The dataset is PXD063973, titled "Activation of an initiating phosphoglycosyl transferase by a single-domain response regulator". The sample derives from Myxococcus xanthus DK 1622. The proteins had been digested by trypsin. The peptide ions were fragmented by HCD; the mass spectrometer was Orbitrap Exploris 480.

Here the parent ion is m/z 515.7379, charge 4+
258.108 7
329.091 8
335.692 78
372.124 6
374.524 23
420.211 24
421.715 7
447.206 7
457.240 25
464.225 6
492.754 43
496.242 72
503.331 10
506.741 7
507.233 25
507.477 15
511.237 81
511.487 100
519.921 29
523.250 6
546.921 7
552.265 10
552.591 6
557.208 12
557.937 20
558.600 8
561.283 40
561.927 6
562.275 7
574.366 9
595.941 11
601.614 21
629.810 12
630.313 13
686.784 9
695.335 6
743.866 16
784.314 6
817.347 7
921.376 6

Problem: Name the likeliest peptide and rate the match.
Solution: QEMNAPMHHAAGN[Deamidated]GRPQGR
P(correct): 98%

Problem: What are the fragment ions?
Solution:
b2+ 258.108
y6++ 335.692
b3-NH3+ 372.124
y11+++ 374.524
y12+++ 420.211
y8++ 421.715
y9++ 457.240
y10++ 492.754
y14+++ 496.242
precursor-H2O++++ 511.237
precursor-NH3++++ 511.487
y15+++ 519.921
b5-NH3+ 557.208
y16+++ 557.937
y11++ 561.283
y17+++ 601.614
y12++ 629.810
y12++ isotope 630.313
b13-H2O++ 686.784
y13++ 695.335
y14++ 743.866
b7-H2O+ 784.314
b8-H2O+ 921.376

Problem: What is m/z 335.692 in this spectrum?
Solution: The identity of the m/z 335.692 peak is y6++: the last 6 residues (GRPQGR), charge 2+.

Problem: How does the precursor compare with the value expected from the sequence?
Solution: The m/z should be 515.7379 in theory, so the error is 0.0 ppm.

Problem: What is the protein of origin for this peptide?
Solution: AAA+ ATPase domain-containing protein (MXAN_4873, Q1D2U3), residues 302 to 320.